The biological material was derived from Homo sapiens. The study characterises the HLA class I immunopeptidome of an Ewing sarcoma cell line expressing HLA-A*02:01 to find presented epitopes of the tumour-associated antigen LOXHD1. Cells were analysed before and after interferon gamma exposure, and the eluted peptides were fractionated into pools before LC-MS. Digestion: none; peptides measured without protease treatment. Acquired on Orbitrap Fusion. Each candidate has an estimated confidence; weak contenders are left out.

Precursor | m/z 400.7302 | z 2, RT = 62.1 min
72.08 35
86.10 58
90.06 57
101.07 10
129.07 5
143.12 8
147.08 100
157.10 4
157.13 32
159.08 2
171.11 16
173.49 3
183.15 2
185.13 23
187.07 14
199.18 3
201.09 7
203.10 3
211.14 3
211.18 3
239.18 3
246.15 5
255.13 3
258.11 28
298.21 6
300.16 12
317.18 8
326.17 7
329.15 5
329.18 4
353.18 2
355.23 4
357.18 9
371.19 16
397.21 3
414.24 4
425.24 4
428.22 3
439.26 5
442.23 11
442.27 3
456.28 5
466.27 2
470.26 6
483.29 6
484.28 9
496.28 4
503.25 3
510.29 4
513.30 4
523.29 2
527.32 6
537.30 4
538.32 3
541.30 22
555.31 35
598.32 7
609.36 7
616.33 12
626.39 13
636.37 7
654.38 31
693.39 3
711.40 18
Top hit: ALIGEAVGA
Probability: 0.99
Also possible: none
Mods: none
Molecular formula: C35H61N9O12
Calculated monoisotopic mass: 799.4440 Da
Matched intensity: 81%
Bond coverage: 7 of 8
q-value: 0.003
Protein: Nucleolar protein 56 (NOP56, O00567)
Location: 298-306
Neutral mass: 799.446 Da
Residues the ladder does not order: A1-L2
Peak labels:
72.08 35 imm. V
86.10 58 imm. L/I
90.06 57 y1
101.07 10 n/a
129.07 5 y2-H2O
143.12 8 internal IG-CO
147.08 100 y2
157.10 4 internal VG
157.13 32 a2
159.08 2 internal GE-CO
171.11 16 internal IG
173.49 3 n/a
183.15 2 n/a
185.13 23 b2
187.07 14 internal GE
199.18 3 n/a
201.09 7 internal EA
203.10 3 n/a
211.14 3 n/a
211.18 3 n/a
239.18 3 n/a
246.15 5 y3
255.13 3 n/a
258.11 28 internal GEA
298.21 6 b3
300.16 12 internal IGE
317.18 8 y4
326.17 7 n/a
329.15 5 n/a
329.18 4 n/a
353.18 2 n/a
355.23 4 b4
357.18 9 internal GEAV
371.19 16 internal IGEA
397.21 3 n/a
414.24 4 n/a
425.24 4 n/a
428.22 3 y5-H2O
439.26 5 n/a
442.23 11 n/a
442.27 3 n/a
456.28 5 a5
466.27 2 b5-H2O
470.26 6 n/a
483.29 6 n/a
484.28 9 b5
496.28 4 n/a
503.25 3 y6
510.29 4 n/a
513.30 4 n/a
523.29 2 n/a
527.32 6 a6
537.30 4 b6-H2O
538.32 3 n/a
541.30 22 n/a
555.31 35 b6
598.32 7 y7-H2O
609.36 7 n/a
616.33 12 y7
626.39 13 a7
636.37 7 b7-H2O
654.38 31 b7
693.39 3 b8-H2O
711.40 18 b8